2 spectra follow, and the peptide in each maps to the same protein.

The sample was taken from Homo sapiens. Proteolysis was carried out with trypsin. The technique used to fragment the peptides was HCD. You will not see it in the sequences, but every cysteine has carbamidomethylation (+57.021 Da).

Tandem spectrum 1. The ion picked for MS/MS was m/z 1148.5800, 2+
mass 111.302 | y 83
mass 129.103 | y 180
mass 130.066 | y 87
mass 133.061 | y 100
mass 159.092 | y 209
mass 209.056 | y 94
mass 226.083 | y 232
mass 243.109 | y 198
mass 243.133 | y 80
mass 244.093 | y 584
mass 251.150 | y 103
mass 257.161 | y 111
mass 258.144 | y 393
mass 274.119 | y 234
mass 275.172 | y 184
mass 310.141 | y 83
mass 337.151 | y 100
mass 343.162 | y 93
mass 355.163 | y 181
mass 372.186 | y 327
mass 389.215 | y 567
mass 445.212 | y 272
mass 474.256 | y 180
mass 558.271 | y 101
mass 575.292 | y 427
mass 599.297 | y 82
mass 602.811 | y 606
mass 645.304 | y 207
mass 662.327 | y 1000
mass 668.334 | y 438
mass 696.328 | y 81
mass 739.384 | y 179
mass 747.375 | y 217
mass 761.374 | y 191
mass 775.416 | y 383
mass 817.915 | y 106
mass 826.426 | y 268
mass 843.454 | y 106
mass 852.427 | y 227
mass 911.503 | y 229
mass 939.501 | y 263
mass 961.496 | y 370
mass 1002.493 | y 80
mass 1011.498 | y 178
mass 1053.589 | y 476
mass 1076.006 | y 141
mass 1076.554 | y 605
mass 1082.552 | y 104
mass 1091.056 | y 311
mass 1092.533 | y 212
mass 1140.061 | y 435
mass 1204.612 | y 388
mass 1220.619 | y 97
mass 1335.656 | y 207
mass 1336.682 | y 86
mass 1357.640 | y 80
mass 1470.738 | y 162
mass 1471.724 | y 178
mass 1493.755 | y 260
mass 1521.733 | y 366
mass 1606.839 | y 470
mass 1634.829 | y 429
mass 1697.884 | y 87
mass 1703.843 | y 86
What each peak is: y5 (662.33); b10^2 (602.81); b9 (1076.55); y3 (389.22); a13 (1606.84); b11^2 (668.33); p-NH3^2 (1140.06); b13 (1634.83); y4 (575.29); y2-NH3 (258.14); b10 (1204.61); y6 (775.42); y7 (961.50); b12 (1521.73); y3-NH3 (372.19); b7 (826.43); b8 (939.50); a12 (1493.76); internal SW (274.12); b14-H2O^2 (852.43); y8 (1092.53); imm(W) (159.09); b11 (1335.66); y5-NH3 (645.30); internal NQ (243.11); b12^2 (761.37); y2 (275.17); y1-H2O (129.10); b16^2 (1011.50); y11 (1470.74); y2-H2O (257.16); b13^2 (817.92); internal LH (251.15); y4-NH3 (558.27); b14-H2O (1703.84); y10 (1357.64); b16-H2O^2 (1002.49)
Likeliest peptide: [Acetyl]-LVEGQEKLHQMWLSWNQK [99%]

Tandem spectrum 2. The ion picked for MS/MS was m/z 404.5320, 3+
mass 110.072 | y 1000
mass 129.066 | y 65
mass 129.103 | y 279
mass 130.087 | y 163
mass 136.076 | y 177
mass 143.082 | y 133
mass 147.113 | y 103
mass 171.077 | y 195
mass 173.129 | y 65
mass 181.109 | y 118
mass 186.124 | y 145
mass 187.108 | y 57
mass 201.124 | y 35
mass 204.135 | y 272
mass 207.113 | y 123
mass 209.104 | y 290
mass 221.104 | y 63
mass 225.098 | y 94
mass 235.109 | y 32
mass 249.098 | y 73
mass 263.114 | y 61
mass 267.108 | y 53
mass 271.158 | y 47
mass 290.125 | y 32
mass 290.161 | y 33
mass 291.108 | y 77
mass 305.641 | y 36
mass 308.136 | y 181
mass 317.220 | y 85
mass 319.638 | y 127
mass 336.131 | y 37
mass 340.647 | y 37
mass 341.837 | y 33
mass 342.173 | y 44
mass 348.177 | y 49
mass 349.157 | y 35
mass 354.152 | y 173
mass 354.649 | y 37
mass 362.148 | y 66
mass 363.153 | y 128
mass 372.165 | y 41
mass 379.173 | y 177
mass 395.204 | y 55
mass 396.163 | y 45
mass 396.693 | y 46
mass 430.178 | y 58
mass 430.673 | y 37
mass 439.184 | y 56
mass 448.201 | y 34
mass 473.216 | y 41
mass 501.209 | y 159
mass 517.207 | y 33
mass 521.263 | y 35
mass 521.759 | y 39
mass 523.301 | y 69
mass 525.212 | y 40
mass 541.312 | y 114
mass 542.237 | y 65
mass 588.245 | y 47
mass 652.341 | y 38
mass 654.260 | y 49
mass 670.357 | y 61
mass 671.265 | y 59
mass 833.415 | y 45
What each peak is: imm(H) (110.07); internal HA (209.10); y1-H2O (129.10); y2 (204.14); b1 (171.08); b2 (308.14); imm(Y) (136.08); b3 (379.17); y1-NH3 (130.09); internal HAYE (501.21); y2-H2O (186.12); a1 (143.08); internal AY-CO (207.11); internal HA-CO (181.11); y5 (541.31); y1 (147.11); internal HS (225.10); y3 (317.22); b2-NH3 (291.11); internal EH-H2O (249.10); y5-H2O (523.30); b3-NH3 (362.15); b4 (542.24); internal SL-CO (173.13); y6 (670.36); y2-NH3 (187.11); b7-H2O^2 (439.18); internal HSLG (395.20); internal EH (267.11); b5-NH3 (654.26); y5^2 (271.16); y7 (833.42); b6-NH3^2 (396.16); internal HAY (372.17); b4-NH3 (525.21); y6-H2O (652.34); y9^2 (521.26); internal SL (201.12); internal YEHS (517.21); b2-H2O (290.13); internal AY (235.11)
Likeliest peptide: [Acetyl]-QHAYEHSLGK [99%]

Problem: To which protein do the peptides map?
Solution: Perilipin-3 (PLIN3, O60664).

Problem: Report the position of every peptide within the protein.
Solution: QHAYEHSLGK (248-257), LVEGQEKLHQMWLSWNQK (290-307).

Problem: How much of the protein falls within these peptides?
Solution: The coverage comes to 28 of 434 residues, or 6%.